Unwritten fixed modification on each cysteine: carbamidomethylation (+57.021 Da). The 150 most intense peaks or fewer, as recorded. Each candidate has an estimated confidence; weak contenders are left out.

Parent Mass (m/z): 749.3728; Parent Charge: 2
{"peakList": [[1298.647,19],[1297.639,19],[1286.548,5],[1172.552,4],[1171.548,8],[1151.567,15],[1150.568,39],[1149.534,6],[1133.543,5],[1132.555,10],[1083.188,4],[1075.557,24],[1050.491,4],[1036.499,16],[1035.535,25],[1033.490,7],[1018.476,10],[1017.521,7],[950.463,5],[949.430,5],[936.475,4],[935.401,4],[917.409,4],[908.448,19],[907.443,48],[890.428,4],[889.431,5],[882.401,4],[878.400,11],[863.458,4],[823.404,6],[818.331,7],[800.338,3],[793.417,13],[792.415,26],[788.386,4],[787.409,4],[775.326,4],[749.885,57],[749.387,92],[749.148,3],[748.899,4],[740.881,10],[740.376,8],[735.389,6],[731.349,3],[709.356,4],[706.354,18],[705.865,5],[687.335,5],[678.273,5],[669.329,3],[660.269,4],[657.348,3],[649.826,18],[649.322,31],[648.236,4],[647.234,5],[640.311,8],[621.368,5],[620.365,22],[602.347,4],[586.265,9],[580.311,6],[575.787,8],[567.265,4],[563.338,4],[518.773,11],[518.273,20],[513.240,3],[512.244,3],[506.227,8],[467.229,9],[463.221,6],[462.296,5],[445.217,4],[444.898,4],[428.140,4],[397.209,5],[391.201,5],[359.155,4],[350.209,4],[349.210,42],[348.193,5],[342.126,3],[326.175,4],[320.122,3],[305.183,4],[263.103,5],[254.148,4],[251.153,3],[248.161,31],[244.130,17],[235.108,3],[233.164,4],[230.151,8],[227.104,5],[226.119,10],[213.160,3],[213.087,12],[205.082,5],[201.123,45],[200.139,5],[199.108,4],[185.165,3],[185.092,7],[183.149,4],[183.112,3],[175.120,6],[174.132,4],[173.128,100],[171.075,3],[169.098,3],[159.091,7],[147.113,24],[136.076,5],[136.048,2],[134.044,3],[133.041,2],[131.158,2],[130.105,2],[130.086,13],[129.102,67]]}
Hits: {"SLFDKDGDGTITTK": 0.99}
Mods: none | Share of listed intensity explained: 64% | Bond coverage: 13 of 13 | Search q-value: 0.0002 | Protein: Calmodulin-1 (CALM1, P0DP23) | Protein positions: 18-31 | Organism: Homo sapiens | Neutral mass: 1496.731 Da | Residues the ladder does not order: none
Assignments: 147.11: y1 +K | 248.16: y2 +T | 349.21: y3 +T | 462.30: y4 +I | 563.34: y5 +T | 620.37: y6 +G | 735.39: y7 +D | 792.42: y8 +G | 907.44: y9 +D | 1035.54: y10 +K | 518.27: y10^2 | 1150.57: y11 +D | 575.79: y11^2 | 1297.64: y12 +F | 649.32: y12^2 | 705.87: y13^2 +L | 201.12: b2 +SL | 348.19: b3 +F | 463.22: b4 +D | 706.35: b6 +KD | 878.40: b8 +GD | 935.40: b9 +G | 1149.53: b11 +TI | 129.10: y1-H2O | 130.09: y1-NH3 | 230.15: y2-H2O | 602.35: y6-H2O | 889.43: y9-H2O | 1017.52: y10-H2O | 1132.56: y11-H2O | 1133.54: y11-NH3 | 567.27: y11-NH3^2 | 640.31: y12-H2O^2 | 183.11: b2-H2O | 445.22: b4-H2O | 917.41: b9-H2O | 173.13: a2 | 740.38: prec-H2O^2 | 235.11: int. FD-CO | 244.13: int. DK | 263.10: int. FD | 391.20: int. FDK | 506.23: int. FDKD | 130.11: y1-H2O 13C | 174.13: a2 13C | 350.21: y3 13C | 518.77: y10^2 13C | 621.37: y6 13C | 649.83: y12^2 13C | 740.88: prec-H2O^2 13C | 793.42: y8 13C | 890.43: y9-H2O 13C | 908.45: y9 13C | 1151.57: y11 13C | 1298.65: y12 13C

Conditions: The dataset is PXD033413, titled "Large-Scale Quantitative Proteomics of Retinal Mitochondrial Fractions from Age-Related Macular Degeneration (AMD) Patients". Material from Homo sapiens was analysed. Recorded for this sample: material: retinal pigment epithelium, organelle-enriched fraction; clinical group: no AMD (Minnesota Grading System stage 1). The enzyme used for digestion was trypsin. Instrument used: Orbitrap Fusion Lumos.